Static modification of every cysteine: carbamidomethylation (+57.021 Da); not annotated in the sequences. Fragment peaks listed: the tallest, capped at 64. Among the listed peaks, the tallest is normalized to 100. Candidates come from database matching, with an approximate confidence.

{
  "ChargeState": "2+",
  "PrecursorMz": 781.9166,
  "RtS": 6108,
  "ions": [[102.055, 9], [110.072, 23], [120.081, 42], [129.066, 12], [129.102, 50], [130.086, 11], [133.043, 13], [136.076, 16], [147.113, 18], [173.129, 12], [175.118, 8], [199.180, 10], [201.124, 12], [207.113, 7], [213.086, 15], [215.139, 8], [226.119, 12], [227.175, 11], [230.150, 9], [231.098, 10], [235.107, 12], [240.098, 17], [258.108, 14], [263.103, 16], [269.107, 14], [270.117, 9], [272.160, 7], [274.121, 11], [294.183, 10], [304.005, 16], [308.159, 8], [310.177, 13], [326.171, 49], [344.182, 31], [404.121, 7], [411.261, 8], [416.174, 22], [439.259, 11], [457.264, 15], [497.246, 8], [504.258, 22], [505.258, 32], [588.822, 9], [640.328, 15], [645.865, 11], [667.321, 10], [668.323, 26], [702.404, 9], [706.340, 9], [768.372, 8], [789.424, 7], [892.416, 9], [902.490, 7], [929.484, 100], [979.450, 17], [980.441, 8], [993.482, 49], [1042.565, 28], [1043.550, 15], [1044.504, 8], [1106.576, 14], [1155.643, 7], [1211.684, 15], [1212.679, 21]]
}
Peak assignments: y8-CH4SO (929.484) | b3-H2O (326.171) | y8 (993.482) | imm F (120.081) | b3 (344.182) | y9-CH4SO (1042.565) | b2-H2O (213.086) | b4 (457.264) | y9 (1106.576) | b4-H2O (439.259) | b2 (231.098) | y5 (667.321) | a1 (102.055) | y8²⁺ (497.246) | y1 (175.118) | y6 (768.372)
First choice: ETLILPQTTFPM(ox)R
Reliability: near certain, 99%
PTMs: oxidation on M12 | Calculated mass: 1561.8174 Da | Cleavages seen: 7 of 12 | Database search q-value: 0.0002 | Source protein: Isoleucine--tRNA ligase (ileS, A0AAI8MPZ0) | Location: 5-17 | Observed mass: 1561.819 Da

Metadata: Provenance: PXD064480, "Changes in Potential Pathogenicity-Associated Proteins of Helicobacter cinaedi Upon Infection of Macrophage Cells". Sample: Helicobacter cinaedi CCUG 18818 = ATCC BAA-847. Recorded for this sample: strain: ATCC BAA-847. Protein cleavage by trypsin. The mass spectrometer was Q Exactive HF.